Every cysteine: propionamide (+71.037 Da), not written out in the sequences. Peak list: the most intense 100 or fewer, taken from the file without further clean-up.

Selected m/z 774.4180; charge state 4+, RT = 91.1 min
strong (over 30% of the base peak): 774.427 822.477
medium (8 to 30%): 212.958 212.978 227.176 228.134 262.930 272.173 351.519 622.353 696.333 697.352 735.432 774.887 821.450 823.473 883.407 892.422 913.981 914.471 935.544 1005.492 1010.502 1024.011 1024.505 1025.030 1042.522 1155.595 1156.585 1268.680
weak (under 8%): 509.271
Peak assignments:
y4	509.271
y5	622.353
y6	735.432
y7	822.477
y8	935.544
y15²⁺	913.981
b9	1042.522
b10	1155.595
b11	1268.680
b17²⁺	1024.011
internal LL	227.176
internal IN	228.134
y7 iso1	823.473
b17²⁺ iso1	1024.505
Match: LFVTHTVDELLWGYKDEILSLINTFK
P(correct): 0.90
Modified residues: none
Formula: C147H224N32O41
Mass error: +0.1 ppm
Share of listed intensity explained: 49%
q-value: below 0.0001
Protein: SCARB2 protein (SCARB2, A6QQP4)
Residues: 167-192
Order not shown by the fragments: L1-E9, W12-E17, N23-K26

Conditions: The sample was taken from Bos taurus. Sample conditions: strain: German Holstein; material: kidney cortex and medulla; medium: total mixed ration, 15% crude protein. Protease used: trypsin. For these measurements the instrument was Q Exactive HF.